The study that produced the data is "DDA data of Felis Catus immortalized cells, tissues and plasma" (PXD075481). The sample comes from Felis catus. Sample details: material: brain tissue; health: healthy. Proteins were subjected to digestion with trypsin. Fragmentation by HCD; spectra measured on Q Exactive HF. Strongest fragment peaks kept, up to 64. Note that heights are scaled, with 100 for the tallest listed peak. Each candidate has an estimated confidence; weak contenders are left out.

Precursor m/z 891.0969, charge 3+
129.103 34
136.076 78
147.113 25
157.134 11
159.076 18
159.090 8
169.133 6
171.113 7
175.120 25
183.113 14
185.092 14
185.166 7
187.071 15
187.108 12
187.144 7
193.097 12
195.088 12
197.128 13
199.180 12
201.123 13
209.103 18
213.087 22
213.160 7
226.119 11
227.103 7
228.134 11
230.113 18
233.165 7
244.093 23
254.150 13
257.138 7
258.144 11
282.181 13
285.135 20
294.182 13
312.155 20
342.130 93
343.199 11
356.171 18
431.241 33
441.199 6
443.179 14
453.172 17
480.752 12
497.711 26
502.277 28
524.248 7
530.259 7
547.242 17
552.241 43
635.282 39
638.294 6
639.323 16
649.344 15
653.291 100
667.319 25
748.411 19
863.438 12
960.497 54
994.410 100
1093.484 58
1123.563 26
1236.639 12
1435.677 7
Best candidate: HGEEVTPEDVLSAAIYPDVFAHFK - 99%
Chemical formula: C123H179N29O38; Calculated mass: 2670.2966 Da; Intensity explained: 84%; Bond coverage: 16 of 23; From protein: pyruvate carboxylase (PC, A0ABI8ASF2); Location: 1063-1086; Neutral mass: 2670.269 Da; Residues the ladder does not order: H1-G2, P7-D9, L11-A14
Ions assigned:
y(1)-H2O 129.103
imm. Y 136.076
y(1) 147.113
int(SA) 159.076
int(VT-H2O) 183.113
int(PD-CO) 185.092
int(VL-CO) 185.166
int(GE) 187.071
b(2) 195.088
int(VT) 201.123
int(AH) 209.103
int(PD) 213.087
int(VL) 213.160
int(PE) 227.103
int(SAA) 230.113
int(HF-CO) 257.138
int(HF) 285.135
y(2) 294.182
int(PDV) 312.155
int(PED) 342.130
int(LSAA) 343.199
int(FAH) 356.171
y(3) 431.241
int(PEDV) 441.199
int(TPED) 443.179
b(4) 453.172
y(8)++ 480.752
b(9)++ 497.711
y(4) 502.277
a(5) 524.248
int(PDVFA) 530.259
b(10)++ 547.242
b(5) 552.241
b(6)-H2O 635.282
b(12)-H2O++ 638.294
y(5) 649.344
b(6) 653.291
int(PDVFAH) 667.319
y(6) 748.411
y(7) 863.438
y(8) 960.497
b(9) 994.410
b(10) 1093.484
y(9) 1123.563
y(10) 1236.639
b(14) 1435.677